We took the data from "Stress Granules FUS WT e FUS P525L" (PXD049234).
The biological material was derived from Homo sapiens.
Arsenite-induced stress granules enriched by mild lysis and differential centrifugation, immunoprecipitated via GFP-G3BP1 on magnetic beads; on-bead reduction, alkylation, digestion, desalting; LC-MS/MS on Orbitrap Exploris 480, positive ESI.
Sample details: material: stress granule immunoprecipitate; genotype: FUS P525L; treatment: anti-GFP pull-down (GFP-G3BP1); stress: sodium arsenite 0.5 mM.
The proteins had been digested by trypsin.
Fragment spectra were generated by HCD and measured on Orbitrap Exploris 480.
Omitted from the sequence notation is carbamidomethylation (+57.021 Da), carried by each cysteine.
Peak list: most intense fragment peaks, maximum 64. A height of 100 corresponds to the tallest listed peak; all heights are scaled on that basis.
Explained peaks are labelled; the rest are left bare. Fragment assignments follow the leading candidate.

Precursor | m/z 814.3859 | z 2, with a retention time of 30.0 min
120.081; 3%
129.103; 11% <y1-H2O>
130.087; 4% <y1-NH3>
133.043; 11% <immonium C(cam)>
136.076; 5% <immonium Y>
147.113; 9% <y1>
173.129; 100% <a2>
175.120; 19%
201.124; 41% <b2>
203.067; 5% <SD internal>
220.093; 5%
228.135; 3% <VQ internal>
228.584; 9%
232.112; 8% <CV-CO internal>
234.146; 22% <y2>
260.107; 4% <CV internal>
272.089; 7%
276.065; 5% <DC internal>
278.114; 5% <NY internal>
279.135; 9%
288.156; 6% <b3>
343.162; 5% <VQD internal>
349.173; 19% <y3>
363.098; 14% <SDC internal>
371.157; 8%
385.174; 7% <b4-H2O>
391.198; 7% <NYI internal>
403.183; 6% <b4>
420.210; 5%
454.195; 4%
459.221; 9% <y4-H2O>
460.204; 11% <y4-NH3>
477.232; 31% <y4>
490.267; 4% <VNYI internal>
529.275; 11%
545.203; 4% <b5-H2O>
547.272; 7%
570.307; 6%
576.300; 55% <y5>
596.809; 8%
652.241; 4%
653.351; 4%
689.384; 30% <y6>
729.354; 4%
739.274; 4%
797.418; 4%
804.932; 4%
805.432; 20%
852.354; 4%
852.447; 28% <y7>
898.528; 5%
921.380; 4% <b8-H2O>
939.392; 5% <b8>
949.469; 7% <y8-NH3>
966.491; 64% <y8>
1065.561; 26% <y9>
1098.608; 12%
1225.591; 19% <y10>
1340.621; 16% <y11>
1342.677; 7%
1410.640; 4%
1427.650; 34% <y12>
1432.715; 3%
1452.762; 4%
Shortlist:
  SLSDCVNYIVQDSK [99%]
Modifications: only the fixed ones; Formula: C68H110N18O26S; Calculated monoisotopic mass: 1626.7559 Da; Share of listed intensity explained: 78%; Bond coverage: 12 of 13; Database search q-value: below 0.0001; Protein match: Inhibitor of nuclear factor kappa-B kinase subunit alpha (CHUK, O15111); Protein's organism: Homo sapiens; Precursor neutral mass: 1626.757 Da; Stretches of unproven order: S1-L2